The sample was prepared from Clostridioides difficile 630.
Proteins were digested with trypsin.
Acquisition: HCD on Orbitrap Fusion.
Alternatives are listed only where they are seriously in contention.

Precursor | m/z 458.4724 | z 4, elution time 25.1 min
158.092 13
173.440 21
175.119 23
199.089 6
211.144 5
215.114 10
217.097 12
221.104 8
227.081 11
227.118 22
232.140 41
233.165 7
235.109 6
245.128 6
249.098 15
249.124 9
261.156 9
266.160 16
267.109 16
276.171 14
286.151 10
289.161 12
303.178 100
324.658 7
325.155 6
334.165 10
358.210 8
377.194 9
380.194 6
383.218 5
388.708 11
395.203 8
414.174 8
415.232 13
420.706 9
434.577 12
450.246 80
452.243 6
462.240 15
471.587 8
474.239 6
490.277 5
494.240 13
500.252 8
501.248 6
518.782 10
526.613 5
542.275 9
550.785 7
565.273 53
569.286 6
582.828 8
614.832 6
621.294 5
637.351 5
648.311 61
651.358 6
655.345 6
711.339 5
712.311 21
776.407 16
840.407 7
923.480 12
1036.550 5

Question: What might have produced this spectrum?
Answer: (ac)-M(ox)FEHKIFKM(ox)DFAGR
Estimated probability: 99%

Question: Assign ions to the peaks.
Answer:
m/z 158.092: y1-NH3
m/z 175.119: y1
m/z 215.114: y2-NH3
m/z 232.140: y2
m/z 249.098: EH-H2O internal
m/z 266.160: HK internal
m/z 267.109: EH internal
m/z 276.171: FK internal
m/z 286.151: y3-NH3
m/z 303.178: y3
m/z 377.194: EHK-H2O internal
m/z 388.708: y7-CH4SO^2
m/z 395.203: EHK internal
m/z 420.706: y7^2
m/z 450.246: y4
m/z 462.240: y8-CH4SO^2
m/z 494.240: y8^2
m/z 518.782: y9-CH4SO^2
m/z 542.275: y9-NH3^2
m/z 550.785: y9^2
m/z 565.273: y5
m/z 582.828: y10-CH4SO^2
m/z 614.832: y10^2
m/z 648.311: y6-CH4SO
m/z 712.311: y6
m/z 776.407: y7-CH4SO
m/z 840.407: y7
m/z 923.480: y8-CH4SO

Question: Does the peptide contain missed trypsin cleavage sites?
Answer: 2; cleavage was missed after K5 and K8.

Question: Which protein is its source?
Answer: Polyribonucleotide nucleotidyltransferase (pnp, Q18BI4), residues 1 to 14.

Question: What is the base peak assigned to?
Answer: The annotation at m/z 303.178 is y3, which stands for the last 3 residues (AGR), charge 1+.

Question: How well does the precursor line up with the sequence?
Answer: Theoretical m/z 458.4721; mass error +0.7 ppm.